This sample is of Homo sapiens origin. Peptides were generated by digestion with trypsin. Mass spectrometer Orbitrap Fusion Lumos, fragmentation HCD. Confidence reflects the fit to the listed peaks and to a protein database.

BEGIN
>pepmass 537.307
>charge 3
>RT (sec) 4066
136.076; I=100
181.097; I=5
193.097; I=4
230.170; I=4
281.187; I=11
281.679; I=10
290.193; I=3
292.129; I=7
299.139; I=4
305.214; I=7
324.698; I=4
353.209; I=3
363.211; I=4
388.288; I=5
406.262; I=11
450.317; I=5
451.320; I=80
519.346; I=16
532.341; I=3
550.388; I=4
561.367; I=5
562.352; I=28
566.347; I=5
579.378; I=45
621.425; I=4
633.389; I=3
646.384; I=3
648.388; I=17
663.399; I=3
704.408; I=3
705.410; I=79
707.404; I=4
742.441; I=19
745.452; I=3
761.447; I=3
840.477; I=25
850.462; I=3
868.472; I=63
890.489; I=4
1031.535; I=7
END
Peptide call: (tmtpro)-TIEGYYQK(tmtpro), probability 0.99
PTMs: a TMTpro tag on the N-terminus and a TMTpro tag on K8; Chemical formula: C62[13C]14H118N12[15N]4O21; Calculated mass: 1608.9009 Da; Matched intensity: 86%; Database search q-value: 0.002; Source protein: Phosphoacetylglucosamine mutase (PGM3, O95394); Neutral mass: 1608.899 Da; Termini: one end was not made by the enzyme; Residues the ladder does not order: none
Fragment ions: 136.076 -> imm Y, 281.679 -> y2-17^2, 290.193 -> y2^2, 292.129 -> internal-YQ, 305.214 -> intact tag, 363.211 -> y3-17^2, 406.262 -> b1, 451.320 -> y1, 519.346 -> b2, 561.367 -> y2-18, 562.352 -> y2-17, 579.378 -> y2, 648.388 -> b3, 705.410 -> b4, 742.441 -> y3, 840.477 -> a5, 850.462 -> b5-18, 868.472 -> b5, 1031.535 -> b6